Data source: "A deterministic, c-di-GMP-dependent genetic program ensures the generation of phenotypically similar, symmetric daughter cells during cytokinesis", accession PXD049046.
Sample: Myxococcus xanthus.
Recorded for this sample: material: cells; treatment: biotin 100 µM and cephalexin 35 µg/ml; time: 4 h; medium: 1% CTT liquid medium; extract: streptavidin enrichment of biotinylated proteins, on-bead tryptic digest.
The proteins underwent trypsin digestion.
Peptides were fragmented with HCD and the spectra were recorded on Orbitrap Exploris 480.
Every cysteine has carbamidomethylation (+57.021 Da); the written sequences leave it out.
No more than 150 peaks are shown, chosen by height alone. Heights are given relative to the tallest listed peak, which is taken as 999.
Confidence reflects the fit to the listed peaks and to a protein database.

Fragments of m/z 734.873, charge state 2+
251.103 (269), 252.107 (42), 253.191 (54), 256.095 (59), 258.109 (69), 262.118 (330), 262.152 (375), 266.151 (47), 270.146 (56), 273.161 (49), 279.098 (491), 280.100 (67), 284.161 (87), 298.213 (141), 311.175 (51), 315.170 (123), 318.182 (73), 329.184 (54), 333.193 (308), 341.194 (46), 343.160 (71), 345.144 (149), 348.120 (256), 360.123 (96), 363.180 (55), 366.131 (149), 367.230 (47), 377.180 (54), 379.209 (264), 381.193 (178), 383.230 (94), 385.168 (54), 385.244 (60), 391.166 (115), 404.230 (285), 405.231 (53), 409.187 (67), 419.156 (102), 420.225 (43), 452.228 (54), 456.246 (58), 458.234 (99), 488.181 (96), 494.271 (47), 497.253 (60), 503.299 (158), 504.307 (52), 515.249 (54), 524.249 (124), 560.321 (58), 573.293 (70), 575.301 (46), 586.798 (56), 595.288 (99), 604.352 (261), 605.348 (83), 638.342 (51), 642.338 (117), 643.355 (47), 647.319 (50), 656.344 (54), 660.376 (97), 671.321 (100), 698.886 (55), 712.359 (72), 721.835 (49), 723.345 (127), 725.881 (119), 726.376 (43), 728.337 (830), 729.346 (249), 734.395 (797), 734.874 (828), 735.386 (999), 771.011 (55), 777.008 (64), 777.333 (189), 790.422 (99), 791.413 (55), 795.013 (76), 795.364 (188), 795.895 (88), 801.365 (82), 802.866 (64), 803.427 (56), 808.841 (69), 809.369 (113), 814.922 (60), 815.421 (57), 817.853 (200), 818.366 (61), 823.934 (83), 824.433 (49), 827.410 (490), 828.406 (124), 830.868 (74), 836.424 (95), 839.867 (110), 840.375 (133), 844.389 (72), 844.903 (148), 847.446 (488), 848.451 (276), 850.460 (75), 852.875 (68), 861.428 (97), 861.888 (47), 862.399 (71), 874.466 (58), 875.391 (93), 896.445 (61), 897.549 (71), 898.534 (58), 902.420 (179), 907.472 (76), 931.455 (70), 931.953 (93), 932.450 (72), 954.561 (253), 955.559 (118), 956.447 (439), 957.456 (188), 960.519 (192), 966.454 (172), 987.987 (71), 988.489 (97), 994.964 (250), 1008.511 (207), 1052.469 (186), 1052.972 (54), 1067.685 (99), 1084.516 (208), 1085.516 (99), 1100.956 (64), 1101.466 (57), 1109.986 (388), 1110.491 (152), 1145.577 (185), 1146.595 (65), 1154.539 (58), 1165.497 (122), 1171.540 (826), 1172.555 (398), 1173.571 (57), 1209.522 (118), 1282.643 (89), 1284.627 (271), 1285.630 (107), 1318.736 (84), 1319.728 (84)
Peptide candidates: {"ALLSQEVGFFDSR": 0.99}
Modified residues: none
Calculated monoisotopic mass: 1467.7358 Da
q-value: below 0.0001
Residues the ladder does not order: A1-L2, S12-R13
Fragment assignments: y2 (262.152), b3 (298.213), int(LSQ-H2O) (311.175), int(LSQ) (329.184), int(SQE) (345.144), b4-H2O (367.230), y3 (377.180), b4 (385.244), y4 (524.249), b6 (642.338), y5 (671.321), precursor-H2O^2 (725.881), precursor-H2O^2 13C (726.376), y6 (728.337), y6 13C (729.346), precursor^2 (734.874), y7 (827.410), y8 (956.447), y8 13C (957.456), y9 (1084.516), y9 13C (1085.516), y10 (1171.540), y11 (1284.627), y11 13C (1285.630)
Likely also present: GFGFIAQDDGGADVFCHHTAIQTDGFR (4+, m/z 735.58): b3 (262.118), y3 (379.209), b4 (409.187), y5 (595.288), y6 (723.345), y7 (836.424), y8 (907.472), y9 (1008.511), y10 (1145.577)